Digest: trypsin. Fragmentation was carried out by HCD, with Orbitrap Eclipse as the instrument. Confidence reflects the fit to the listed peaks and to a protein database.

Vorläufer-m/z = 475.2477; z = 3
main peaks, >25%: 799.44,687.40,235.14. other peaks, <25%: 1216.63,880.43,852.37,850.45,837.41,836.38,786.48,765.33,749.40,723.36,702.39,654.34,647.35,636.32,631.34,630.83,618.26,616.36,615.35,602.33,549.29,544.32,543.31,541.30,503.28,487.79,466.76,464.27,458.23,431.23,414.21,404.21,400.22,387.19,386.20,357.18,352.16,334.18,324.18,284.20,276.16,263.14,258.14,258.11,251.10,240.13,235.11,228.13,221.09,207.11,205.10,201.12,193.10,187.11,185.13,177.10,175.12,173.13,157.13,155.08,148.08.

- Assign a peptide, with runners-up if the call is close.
  YGFEKPSAIQQR
ID confidence: 0.99

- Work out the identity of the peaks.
  175.12 y1, 193.10 a2, 221.09 b2, 400.22 y7 2+, 414.21 y3-NH3, 431.23 y3, 464.27 y8 2+, 544.32 y4, 602.33 y10 2+, 615.35 y5, 630.83 y11 2+, 702.39 y6, 799.44 y7, 880.43 b8